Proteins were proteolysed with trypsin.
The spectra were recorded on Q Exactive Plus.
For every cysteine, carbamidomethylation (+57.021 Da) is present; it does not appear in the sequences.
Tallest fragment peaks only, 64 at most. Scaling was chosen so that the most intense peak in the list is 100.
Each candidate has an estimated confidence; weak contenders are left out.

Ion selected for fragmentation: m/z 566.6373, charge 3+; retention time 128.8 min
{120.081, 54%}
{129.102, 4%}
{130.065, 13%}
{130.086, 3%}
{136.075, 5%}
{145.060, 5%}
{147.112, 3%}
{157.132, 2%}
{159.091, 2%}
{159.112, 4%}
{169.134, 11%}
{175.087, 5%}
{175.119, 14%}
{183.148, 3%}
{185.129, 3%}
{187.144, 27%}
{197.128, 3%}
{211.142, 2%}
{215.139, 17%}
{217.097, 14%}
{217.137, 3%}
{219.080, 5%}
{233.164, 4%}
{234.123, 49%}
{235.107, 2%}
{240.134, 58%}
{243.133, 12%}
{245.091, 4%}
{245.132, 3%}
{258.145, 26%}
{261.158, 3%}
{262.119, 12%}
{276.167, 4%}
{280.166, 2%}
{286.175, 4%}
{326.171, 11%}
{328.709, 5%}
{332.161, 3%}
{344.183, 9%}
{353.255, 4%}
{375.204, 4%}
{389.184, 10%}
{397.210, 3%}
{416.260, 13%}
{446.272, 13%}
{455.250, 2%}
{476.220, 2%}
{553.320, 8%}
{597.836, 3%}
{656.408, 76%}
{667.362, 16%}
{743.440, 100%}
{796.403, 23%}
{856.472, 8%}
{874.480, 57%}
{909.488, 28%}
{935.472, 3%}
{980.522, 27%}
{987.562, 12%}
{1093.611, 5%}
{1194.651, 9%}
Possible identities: {"NFLETLALENHGLAR": "99%"}
Elemental formula: C75H120N22O23; Error: +0.2 ppm; Backbone bonds with an ion: 11 of 14; Measured neutral mass: 1696.890 Da; Order not fixed by the main ion series: N1-F2, G12-A14
Explained peaks:
m/z 120.08: F immonium
m/z 175.12: y1
m/z 234.12: a2
m/z 245.09: b2-NH3
m/z 262.12: b2
m/z 286.18: TLA internal
m/z 326.17: LET-H2O internal
m/z 344.18: LET internal
m/z 375.20: b3
m/z 416.26: y4
m/z 455.25: y8++
m/z 553.32: y5
m/z 597.84: y11++
m/z 667.36: y6
m/z 796.40: y7
m/z 909.49: y8
m/z 980.52: y9
m/z 1093.61: y10
m/z 1194.65: y11